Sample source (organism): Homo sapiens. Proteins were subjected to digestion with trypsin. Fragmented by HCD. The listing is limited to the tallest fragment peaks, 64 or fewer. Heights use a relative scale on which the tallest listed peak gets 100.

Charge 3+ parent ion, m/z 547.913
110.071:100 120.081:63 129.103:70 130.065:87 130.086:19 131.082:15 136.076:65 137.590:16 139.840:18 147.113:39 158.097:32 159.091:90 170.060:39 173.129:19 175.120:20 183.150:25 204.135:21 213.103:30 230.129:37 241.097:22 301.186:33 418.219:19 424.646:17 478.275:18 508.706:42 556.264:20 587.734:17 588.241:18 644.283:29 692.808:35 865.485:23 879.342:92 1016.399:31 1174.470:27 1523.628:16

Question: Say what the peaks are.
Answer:
* 175.120 = y1
* 418.219 = y3
* 879.342 = y7
* 1016.399 = y8
* 508.706 = y8++
* 1174.470 = y10
* 587.734 = y10++
* 644.283 = y11++
* 692.808 = y12++
* 230.129 = a2
* 110.071 = imm. H
* 159.091 = imm. W
* 588.241 = y10++ iso1

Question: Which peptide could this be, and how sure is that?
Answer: WAPLGTHGC[+57.0215]DEWGR
Match probability: 99%

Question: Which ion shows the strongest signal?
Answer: The ion at m/z 110.071 is imm. H, corresponding to the immonium ion of histidine.

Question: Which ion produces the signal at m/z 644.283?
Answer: The m/z 644.283 peak is y11++, meaning the last 11 residues (LGTHGCDEWGR), charge 2+.

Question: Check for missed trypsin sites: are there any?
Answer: Zero.